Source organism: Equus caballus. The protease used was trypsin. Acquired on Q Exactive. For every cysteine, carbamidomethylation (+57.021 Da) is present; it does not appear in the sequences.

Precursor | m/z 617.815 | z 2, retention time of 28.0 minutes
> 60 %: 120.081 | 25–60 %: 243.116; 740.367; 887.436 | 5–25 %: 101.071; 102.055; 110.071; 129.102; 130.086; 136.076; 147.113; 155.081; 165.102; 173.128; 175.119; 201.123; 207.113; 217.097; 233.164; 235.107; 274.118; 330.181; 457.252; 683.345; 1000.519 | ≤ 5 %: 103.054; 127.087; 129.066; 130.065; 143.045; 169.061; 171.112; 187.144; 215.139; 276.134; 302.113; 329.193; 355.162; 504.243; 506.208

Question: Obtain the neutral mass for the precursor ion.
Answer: From (m/z − 1.00728) × 2 we get 1233.615 Da.

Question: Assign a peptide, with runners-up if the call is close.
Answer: FSLFGPEQGPR [99%]

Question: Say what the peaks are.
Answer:
101.07,immonium Q
102.06,immonium E
120.08,immonium F
127.09,int(GP-28)
155.08,int(GP)
173.13,int(SL-28)
175.12,y1
201.12,int(SL)
207.11,a2
217.10,b2-18
235.11,b2
329.19,y3
330.18,b3-18
355.16,int(PEQ)
457.25,y4
683.35,y6
740.37,y7
887.44,y8
1000.52,y9

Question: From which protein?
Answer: Uncharacterized protein (A0A3Q2GVX6), residues 217 to 227.